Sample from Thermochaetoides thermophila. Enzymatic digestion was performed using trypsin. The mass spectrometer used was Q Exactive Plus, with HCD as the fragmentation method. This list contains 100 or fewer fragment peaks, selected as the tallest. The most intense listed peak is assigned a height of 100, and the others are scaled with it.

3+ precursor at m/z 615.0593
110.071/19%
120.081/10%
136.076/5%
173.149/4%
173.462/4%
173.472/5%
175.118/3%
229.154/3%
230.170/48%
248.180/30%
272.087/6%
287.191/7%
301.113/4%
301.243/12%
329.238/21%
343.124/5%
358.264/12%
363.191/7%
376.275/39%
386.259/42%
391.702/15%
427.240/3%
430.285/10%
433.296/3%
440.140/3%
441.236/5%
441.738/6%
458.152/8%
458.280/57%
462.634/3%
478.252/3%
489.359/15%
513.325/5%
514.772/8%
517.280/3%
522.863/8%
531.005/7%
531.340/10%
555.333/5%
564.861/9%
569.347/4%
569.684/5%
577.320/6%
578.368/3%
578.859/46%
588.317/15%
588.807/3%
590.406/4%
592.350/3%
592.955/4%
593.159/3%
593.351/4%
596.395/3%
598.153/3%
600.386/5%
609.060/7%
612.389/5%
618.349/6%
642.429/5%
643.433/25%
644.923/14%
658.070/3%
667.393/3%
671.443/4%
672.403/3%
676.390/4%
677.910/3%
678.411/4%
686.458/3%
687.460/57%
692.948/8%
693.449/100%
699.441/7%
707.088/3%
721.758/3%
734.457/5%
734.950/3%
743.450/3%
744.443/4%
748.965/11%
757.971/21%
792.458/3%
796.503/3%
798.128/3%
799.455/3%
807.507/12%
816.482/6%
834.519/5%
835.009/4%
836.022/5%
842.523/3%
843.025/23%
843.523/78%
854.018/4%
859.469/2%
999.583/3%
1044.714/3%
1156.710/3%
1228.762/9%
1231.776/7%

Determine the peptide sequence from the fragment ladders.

The precursor has m/z 615.0593 and charge 3+, which gives a neutral mass of 1842.156 Da.

y ladder (C-terminus first), start = water + proton (19.018):
y1 376.275: +357.257 = K(+229.16)
y2 489.359: +113.084 = L/I
y3 590.406: +101.047 = T
y4 687.460: +97.054 = P
y5 1044.714: +357.254 = K(+229.16)
Subtract the last y ion from the whole peptide (MH+): 798.45 = residues not identified by this step

The b ladder begins at 1.007 (a proton) and is read from the N-terminus:
b1 329.238: +328.231 = V with the terminal +229.16
b2 458.280: +129.042 = E
b3 555.333: +97.053 = P
b5 799.455: +244.122 = tentatively F + P, or L/I + M, order unknown
b6 1156.710: +357.255 = K(+229.16)

These steps get as far as (+229.16)-VEP(244.122 Da)K(+229.16)PTLK(+229.16), leaving the gaps open. Mass does not tell L from I, so L stands for either.

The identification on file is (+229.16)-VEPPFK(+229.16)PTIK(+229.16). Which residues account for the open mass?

- PF: calculated 244.121, observed 244.122
Its calculated mass is 1842.159 Da, and the precursor gives 1842.156.

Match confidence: near certain, 99%
Peaks accounted for: y1 at 376.28, y2 at 489.36, y3 at 590.41, y4 at 687.46, y5 at 1044.71, y5^2+ at 522.86, y6^2+ at 596.40, y7^2+ at 644.92, y8^2+ at 693.45, y8^3+ at 462.63, y9^2+ at 757.97, b1 at 329.24, b2 at 458.28, b3 at 555.33, b5 at 799.46, b6 at 1156.71, b6^2+ at 578.86, b8^2+ at 677.91, b9^2+ at 734.46, y1-H2O at 358.26, y3-NH3^2+ at 287.19, y9-H2O^2+ at 748.97, a1 at 301.24, a2 at 430.29, precursor-H2O^3+ at 609.06, PPFK(+229.16) internal at 699.44, imm(F) at 120.08, cleaved tag at 230.17, b8^2+ isotope at 678.41